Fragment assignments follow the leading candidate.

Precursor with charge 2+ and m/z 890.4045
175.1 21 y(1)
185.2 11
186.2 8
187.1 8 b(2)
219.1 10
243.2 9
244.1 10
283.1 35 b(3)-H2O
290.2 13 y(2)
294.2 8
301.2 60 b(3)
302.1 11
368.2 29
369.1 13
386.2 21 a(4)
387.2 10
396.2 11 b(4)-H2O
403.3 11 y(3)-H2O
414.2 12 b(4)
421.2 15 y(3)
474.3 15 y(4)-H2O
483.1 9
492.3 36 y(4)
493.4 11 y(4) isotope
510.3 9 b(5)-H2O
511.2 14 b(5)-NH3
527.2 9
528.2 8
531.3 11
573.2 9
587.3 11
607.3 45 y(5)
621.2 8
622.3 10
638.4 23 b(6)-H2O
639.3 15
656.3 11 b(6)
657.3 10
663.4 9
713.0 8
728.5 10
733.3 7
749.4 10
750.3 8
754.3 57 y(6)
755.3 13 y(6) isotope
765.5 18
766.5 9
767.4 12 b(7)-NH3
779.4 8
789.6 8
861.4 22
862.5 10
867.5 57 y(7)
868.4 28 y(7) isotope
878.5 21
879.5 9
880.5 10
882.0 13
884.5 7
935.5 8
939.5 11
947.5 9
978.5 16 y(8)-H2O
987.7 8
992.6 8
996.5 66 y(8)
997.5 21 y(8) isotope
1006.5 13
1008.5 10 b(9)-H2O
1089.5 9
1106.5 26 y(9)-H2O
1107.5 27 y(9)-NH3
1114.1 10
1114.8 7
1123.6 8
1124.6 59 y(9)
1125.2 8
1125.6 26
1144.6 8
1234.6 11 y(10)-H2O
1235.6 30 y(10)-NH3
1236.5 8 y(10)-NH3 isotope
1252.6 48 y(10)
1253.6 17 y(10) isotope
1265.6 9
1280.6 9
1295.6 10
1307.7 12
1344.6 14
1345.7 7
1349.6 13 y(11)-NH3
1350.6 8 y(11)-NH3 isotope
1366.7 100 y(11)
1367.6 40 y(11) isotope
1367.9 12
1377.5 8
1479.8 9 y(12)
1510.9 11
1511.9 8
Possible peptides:
1) EGNINQQELFDAMDR - 99%
Monoisotopic mass: 1778.7894 Da
Precursor error: +2.9 ppm
Share of listed intensity explained: 62%
Cleavages seen: 13 of 14
Protein: DUF2299 domain-containing protein (Nmar_0791, A9A5H6)
Taxon: Nitrosopumilus maritimus
Residues the ladder does not order: E1-G2

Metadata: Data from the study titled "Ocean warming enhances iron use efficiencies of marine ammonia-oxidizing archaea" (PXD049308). The sample was sourced from Nitrosopumilus maritimus SCM1. Sample details: strain: SCM1; material: whole cells; medium: trace metal clean medium with 1 mM ammonia. Proteolysis was carried out with trypsin. Spectra were acquired on Orbitrap Fusion. Fragment masses are of low resolution, good to about 0.5 m/z.